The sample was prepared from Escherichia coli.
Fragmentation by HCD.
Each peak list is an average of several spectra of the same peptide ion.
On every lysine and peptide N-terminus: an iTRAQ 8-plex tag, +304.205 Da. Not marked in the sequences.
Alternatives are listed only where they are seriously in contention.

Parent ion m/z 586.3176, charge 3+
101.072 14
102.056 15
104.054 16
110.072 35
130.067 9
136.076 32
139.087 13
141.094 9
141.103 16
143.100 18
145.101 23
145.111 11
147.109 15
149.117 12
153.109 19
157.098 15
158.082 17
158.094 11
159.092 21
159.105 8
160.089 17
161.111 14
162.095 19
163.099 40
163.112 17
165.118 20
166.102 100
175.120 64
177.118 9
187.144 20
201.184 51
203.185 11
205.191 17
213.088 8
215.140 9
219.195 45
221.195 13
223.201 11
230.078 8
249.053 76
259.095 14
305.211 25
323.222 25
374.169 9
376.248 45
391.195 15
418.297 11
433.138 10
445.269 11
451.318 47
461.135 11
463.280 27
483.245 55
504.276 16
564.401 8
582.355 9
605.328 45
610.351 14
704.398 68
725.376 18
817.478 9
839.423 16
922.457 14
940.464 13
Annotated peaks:
m/z 175.120: y1 +R
m/z 391.195: y3 +TD
m/z 504.276: y4 +I
m/z 605.328: y5 +T
m/z 704.398: y6 +V
m/z 817.478: y7 +I
m/z 376.248: b1 +A
m/z 463.280: b2 +S
m/z 610.351: b3 +F
m/z 725.376: b4 +N(+0.98)
m/z 839.423: b5 +N
m/z 940.464: b6 +T
m/z 158.094: y1-NH3
m/z 374.169: y3-NH3
m/z 445.269: b2-H2O
m/z 922.457: b6-H2O
m/z 582.355: a3
m/z 305.211: whole tag
Putative peptide: ASFN(+0.98)NTIVTITDR (90%); ASFNN(+0.98)TIVTITDR (5%)
PTMs: deamidation on N4 | Elemental formula: C69[13C]7H125N20[15N]O26 | Calculated mass: 1755.9310 Da | Matched intensity: 30% | Cleavages seen: 11 of 12 | Residues the ladder does not order: T11-D12